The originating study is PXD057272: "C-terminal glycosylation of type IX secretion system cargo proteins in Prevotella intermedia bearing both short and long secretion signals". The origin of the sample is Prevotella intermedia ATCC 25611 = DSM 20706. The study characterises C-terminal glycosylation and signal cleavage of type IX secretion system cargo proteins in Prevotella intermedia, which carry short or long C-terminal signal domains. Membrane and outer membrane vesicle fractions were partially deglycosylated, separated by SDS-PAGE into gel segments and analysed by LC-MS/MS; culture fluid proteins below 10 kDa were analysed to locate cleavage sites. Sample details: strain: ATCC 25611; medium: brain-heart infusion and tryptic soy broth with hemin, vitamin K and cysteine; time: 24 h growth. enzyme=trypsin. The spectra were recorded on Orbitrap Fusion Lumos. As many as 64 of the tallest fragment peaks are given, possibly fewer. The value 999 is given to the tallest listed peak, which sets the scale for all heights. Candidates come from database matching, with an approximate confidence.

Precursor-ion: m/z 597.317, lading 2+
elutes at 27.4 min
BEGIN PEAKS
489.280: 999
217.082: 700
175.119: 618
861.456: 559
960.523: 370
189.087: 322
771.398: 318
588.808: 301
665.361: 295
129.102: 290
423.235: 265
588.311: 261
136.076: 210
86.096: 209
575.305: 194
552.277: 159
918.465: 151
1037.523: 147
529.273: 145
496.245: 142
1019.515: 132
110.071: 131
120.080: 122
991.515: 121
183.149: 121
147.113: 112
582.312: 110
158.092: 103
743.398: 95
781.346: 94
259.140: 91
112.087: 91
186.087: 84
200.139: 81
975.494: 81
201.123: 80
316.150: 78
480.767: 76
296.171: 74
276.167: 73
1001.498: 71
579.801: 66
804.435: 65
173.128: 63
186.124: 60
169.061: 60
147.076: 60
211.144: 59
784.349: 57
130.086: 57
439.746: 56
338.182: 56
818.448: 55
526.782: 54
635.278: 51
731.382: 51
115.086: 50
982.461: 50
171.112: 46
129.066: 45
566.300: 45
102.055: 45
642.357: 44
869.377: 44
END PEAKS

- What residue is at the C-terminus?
  It is arginine (R).

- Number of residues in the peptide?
  A total of 10 residues.

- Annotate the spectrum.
  175.119 y1 | 276.167 y2 | 423.235 y3 | 552.277 y4 | 665.361 y5 | 439.746 y7++ | 489.280 y8++ | 217.082 b2 | 316.150 b3 | 529.273 b5 | 642.357 b6 | 771.398 b7 | 918.465 b8 | 1019.515 b9 | 158.092 y1-NH3 | 259.140 y2-NH3 | 804.435 y6-NH3 | 861.456 y7-NH3 | 960.523 y8-NH3 | 480.767 y8-NH3++ | 1001.498 b9-H2O | 189.087 a2 | 991.515 a9 | 588.311 precursor-H2O++ | 588.808 precursor-NH3++ | 86.096 Imm-L/I | 102.055 Imm-E | 112.087 Imm-R-NH3 | 120.080 Imm-F

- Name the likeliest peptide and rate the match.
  {"SEVGRIEFTR": "99%"}

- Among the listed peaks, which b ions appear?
  b2, b3, b5, b6, b7, b8 and b9.